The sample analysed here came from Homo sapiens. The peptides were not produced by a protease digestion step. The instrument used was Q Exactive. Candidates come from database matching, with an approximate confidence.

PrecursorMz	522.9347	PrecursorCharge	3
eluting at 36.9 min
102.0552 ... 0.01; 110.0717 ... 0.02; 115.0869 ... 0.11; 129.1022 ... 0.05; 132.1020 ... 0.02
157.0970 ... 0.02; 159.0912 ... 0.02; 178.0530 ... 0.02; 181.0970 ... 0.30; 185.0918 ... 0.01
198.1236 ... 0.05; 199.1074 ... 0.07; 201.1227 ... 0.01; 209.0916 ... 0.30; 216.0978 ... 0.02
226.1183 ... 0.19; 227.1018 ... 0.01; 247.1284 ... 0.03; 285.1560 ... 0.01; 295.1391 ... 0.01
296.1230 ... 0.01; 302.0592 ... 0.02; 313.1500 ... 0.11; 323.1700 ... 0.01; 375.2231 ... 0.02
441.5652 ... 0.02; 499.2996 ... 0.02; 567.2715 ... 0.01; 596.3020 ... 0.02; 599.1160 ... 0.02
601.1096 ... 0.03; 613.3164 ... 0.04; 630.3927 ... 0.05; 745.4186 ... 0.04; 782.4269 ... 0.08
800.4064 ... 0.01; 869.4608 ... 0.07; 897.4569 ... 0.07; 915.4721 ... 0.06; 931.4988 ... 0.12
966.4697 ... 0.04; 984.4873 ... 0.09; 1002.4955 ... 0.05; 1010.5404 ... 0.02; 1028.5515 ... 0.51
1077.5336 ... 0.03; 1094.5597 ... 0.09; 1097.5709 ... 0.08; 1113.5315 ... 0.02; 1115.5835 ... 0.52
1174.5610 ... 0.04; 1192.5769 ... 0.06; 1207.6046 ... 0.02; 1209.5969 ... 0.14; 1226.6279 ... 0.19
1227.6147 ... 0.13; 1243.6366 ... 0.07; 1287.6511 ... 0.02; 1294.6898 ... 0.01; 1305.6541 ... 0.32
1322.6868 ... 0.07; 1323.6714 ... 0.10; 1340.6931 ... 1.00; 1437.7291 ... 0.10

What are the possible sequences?
EPPQSPWDRVKDL
Conf.: 99%

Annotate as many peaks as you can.
ion	m/z
a1	102.06
y1	132.10
internal-SP-CO	157.10
immonium W	159.09
internal-SP	185.09
internal-PQ-CO	198.12
a2	199.11
b2-H2O	209.09
internal-QS	216.10
internal-PQ	226.12
b2	227.10
y2	247.13
internal-PQS-H2O	295.14
internal-PQS	313.15
internal-PPQ	323.17
y3	375.22
internal-DRVK	499.30
y10-H2O++	613.32
y5	630.39
y6	745.42
internal-PWDRVK	782.43
y7	931.50
y8-H2O	1010.54
y8	1028.55
y9-H2O	1097.57
y9	1115.58
b10-H2O	1174.56
b10	1192.58
y10	1243.64
y11-H2O	1322.69
y11-NH3	1323.67
y11	1340.69

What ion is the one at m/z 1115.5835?
The identity of the m/z 1115.5835 peak is y9: the last 9 residues (SPWDRVKDL), charge 1+.

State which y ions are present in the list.
y1, y2, y3, y5, y6, y7, y8, y9, y10 and y11.